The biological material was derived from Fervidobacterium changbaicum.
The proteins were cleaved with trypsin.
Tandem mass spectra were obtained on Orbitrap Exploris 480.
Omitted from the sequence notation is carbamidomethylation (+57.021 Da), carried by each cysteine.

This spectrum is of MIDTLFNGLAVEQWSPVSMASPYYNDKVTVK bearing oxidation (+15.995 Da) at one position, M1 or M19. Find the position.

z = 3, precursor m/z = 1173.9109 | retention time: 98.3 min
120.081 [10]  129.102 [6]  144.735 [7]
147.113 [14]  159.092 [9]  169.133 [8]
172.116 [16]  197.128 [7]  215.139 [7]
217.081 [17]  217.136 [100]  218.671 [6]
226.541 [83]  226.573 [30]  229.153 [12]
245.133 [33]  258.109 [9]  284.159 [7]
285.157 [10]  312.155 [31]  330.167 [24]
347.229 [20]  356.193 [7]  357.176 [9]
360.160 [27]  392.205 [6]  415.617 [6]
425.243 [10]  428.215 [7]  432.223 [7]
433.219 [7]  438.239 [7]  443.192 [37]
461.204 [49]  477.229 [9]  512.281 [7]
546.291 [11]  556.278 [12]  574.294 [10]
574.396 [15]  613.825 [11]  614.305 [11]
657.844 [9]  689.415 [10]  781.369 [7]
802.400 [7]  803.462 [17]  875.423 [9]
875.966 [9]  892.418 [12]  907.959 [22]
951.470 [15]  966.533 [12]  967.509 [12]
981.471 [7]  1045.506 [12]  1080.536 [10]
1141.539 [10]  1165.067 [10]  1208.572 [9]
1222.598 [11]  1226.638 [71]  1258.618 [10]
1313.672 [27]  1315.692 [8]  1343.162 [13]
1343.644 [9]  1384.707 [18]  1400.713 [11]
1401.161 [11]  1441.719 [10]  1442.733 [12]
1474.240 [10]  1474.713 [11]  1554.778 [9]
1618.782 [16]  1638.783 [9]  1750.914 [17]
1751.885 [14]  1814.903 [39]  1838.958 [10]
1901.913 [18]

M19 bears the modification, and the peptide is MIDTLFNGLAVEQWSPVSM(+15.99)ASPYYNDKVTVK. Placement on M19 fits b2 at 245.133, b4 at 461.204 and y16 at 1814.903; placement on M1 does not.

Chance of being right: 99%
Interpreted peaks: 120.081 is immonium F; 129.102 is y1-H2O; 147.113 is y1; 159.092 is immonium W; 169.133 is internal-PV-CO; 197.128 is internal-PV; 215.139 is y4-NH3++; 217.081 is internal-DT; 217.136 is a2; 229.153 is y2-NH3; 245.133 is b2; 258.109 is internal-EQ; 284.159 is internal-SPV; 285.157 is internal-NGL; 312.155 is internal-IDT-H2O; 330.167 is internal-IDT; 347.229 is y3; 356.193 is internal-NGLA; 357.176 is internal-VEQ; 360.160 is b3; 428.215 is internal-AVEQ; 432.223 is internal-LFNG; 443.192 is b4-H2O; 461.204 is b4; 556.278 is b5-H2O; 574.294 is b5; 574.396 is y5; 613.825 is y10++; 689.415 is y6; 803.462 is y7; 892.418 is b8; 907.959 is y16++; 951.470 is y17++; 966.533 is y8; 1222.598 is y21++; 1226.638 is y10; 1313.672 is y11; 1343.162 is y24++; 1384.707 is y12; 1554.778 is y14-CH4SO; 1618.782 is b14; 1814.903 is y16; 1901.913 is b17